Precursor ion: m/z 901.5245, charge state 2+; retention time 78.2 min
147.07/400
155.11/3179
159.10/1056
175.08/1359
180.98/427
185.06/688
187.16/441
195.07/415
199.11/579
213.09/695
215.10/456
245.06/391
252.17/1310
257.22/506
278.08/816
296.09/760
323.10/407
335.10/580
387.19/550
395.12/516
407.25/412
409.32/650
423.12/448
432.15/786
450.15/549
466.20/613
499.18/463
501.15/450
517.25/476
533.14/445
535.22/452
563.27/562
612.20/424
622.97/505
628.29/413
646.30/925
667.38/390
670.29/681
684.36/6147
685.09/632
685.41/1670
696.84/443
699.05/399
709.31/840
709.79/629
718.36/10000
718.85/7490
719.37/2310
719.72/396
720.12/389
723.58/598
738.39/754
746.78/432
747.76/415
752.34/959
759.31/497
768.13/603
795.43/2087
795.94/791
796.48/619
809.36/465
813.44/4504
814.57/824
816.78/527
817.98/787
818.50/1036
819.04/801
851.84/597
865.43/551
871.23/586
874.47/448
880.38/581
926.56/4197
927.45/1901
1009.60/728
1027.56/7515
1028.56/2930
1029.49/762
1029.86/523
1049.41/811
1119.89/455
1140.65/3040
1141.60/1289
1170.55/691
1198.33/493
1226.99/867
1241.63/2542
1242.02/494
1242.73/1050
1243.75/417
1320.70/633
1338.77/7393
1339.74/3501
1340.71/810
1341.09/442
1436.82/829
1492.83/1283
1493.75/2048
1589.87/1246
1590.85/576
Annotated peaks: 175.08 (y1 +R) | 387.19 (y3 +LV) | 684.36 (y6 +PAE) | 813.44 (y7 +E) | 926.56 (y8 +L) | 1027.56 (y9 +T) | 1140.65 (y10 +L) | 1241.63 (y11 +T) | 1338.77 (y12 +P) | 718.36 (y13++ +P) | 1492.83 (y14 +G) | 1589.87 (y15 +P) | 213.09 (b2 +VI) | 257.22 (y2-NH3) | 499.18 (y4-NH3) | 667.38 (y6-NH3) | 1009.60 (y9-H2O) | 1320.70 (y12-H2O) | 195.07 (b2-H2O) | 185.06 (a2) | 795.43 (y7-H2O or y15++) | 814.57 (y7 isotope) | 927.45 (y8 isotope) | 1028.56 (y9 isotope) | 1141.60 (y10 isotope) | 1339.74 (y12 isotope) | 1590.85 (y15 isotope)
Possible identities:
1) VIPGPPTLTLEPAELVR (very high, 99%)
Mods: none
Calculated mass: 1801.0349 Da
Matched intensity: 54%
Stretches of unproven order: V1-I2, P12-E14, L15-V16

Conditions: Proteins were cut into peptides with trypsin. Fragmentation was done with HCD. MS2 resolution: low (0.5 m/z tolerance).